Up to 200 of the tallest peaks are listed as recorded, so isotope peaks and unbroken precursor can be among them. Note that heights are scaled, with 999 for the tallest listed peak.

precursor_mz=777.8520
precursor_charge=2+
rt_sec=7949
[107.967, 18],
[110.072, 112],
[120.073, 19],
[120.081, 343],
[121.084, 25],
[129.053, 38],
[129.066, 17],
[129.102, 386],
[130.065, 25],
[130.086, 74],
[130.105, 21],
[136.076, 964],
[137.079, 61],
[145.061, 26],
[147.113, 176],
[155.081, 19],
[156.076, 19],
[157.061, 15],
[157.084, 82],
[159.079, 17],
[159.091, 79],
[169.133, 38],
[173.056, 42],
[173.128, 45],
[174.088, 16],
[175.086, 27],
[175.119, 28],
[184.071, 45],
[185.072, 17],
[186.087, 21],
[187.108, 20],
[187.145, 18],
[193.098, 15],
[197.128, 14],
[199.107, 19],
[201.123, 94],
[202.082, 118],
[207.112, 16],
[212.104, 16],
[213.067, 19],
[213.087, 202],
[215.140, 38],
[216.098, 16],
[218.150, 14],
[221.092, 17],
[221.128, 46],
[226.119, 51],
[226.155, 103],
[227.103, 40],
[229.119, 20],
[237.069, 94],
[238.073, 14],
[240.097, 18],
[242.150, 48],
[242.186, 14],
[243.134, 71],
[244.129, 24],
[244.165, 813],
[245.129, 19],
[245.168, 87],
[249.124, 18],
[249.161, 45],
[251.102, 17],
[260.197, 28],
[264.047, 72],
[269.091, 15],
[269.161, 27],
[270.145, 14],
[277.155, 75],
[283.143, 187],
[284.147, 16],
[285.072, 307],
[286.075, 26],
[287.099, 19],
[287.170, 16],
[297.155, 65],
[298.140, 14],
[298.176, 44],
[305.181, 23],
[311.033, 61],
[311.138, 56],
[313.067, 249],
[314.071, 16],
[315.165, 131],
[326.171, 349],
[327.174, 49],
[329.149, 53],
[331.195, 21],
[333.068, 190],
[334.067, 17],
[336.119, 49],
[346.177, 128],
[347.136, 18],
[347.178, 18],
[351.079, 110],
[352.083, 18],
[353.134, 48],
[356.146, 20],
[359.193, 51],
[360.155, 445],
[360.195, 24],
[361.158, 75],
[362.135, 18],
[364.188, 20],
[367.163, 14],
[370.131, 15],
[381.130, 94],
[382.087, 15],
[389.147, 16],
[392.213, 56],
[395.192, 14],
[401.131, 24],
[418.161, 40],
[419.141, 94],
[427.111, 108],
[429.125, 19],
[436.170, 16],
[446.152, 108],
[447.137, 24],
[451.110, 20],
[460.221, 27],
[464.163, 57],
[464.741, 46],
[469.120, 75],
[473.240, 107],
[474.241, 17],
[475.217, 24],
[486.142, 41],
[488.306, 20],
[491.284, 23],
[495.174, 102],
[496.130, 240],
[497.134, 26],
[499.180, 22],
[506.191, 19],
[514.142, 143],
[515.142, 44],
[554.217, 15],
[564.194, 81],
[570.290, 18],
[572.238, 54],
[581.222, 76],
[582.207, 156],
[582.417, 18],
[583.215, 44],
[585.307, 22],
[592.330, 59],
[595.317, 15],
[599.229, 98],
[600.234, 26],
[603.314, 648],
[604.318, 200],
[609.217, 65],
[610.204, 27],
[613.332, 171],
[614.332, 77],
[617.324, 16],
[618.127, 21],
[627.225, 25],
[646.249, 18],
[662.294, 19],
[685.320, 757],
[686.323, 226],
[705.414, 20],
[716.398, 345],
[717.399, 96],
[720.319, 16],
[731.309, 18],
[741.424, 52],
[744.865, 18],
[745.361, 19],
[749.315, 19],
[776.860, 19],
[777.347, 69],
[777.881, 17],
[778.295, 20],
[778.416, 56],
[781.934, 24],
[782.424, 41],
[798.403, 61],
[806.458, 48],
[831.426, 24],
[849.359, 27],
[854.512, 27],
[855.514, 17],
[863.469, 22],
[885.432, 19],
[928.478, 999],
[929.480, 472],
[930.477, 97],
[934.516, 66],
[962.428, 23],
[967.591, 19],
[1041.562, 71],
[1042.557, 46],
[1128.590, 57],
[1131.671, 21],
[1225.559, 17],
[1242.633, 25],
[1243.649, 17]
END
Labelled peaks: 147.11: y1 +K; 244.17: y2 +P; 359.19: y3 +D; 603.31: y5 +PF; 716.40: y6 +I; 831.43: y7 +D; 928.48: y8 +P; 464.74: y8++; 1041.56: y9 +L; 1128.59: y10 +S; 1242.63: y11 +N; 313.07: b2 +YC[+45.9877]; 427.11: b3 +N; 514.14: b4 +S; 627.23: b5 +L; 129.10: y1-H2O; 130.09: y1-NH3; 226.16: y2-H2O; 585.31: y5-H2O; 496.13: b4-H2O; 609.22: b5-H2O; 610.20: b5-NH3; 285.07: a2; 599.23: a5; 173.13: internal SL-CO; 174.09: internal NS-CO; 184.07: internal NS-H2O; 201.12: internal SL; 202.08: internal NS; 213.09: internal PD; 229.12: internal DI; 245.13: internal PF; 264.05: internal C[+45.9877]N; 297.16: internal NSL-H2O; 298.18: internal SLP; 315.17: internal NSL; 326.17: internal LPD; 333.07: internal C[+45.9877]NS-H2O; 351.08: internal C[+45.9877]NS; 360.16: internal PFD; 464.16: internal C[+45.9877]NSL; 473.24: internal DIPF; 570.29: internal PDIPF; 685.32: internal PDIPFD; 120.08: imm. F; 136.08: imm. Y; 121.08: imm. F iso1; 130.11: y1-H2O iso1; 137.08: imm. Y iso1; 245.17: y2 iso1; 286.08: a2 iso1; 314.07: b2 iso1; 327.17: internal LPD iso1; 352.08: internal C[+45.9877]NS iso1; 360.20: y3 iso1; 361.16: internal PFD iso1; 474.24: internal DIPF iso1; 497.13: b4-H2O iso1; 515.14: b4 iso1; 600.23: a5 iso1; 604.32: y5 iso1; 686.32: internal PDIPFD iso1; 717.40: y6 iso1; 929.48: y8 iso1; 930.48: y8 iso2; 1042.56: y9 iso1
Proposed peptides:
#1 YC[+45.9877]NSLPDIPFDPK | very strong
Calculated monoisotopic mass: 1553.6894 Da
Error: +0.0 ppm
Share of listed intensity explained: 69%
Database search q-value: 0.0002
Taxon: Homo sapiens
Residues whose order the peaks leave open: Y1-C2, P9-F10

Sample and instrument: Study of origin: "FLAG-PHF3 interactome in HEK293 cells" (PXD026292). The biological source of the sample is Homo sapiens. The study identifies PHF3 as a reader of the phosphorylated RNA polymerase II C-terminal domain and a regulator of transcription and mRNA stability. This dataset maps the PHF3 interactome: FLAG-tagged PHF3 was transiently expressed in HEK293T cells and immunoprecipitated with anti-FLAG beads, with empty-vector immunoprecipitations as controls, across several independent experiments. Experimental condition: strain: HEK293T; material: cells (anti-FLAG immunoprecipitate); time: 48 h after transfection. Digested with trypsin. These are HCD spectra acquired on Q Exactive.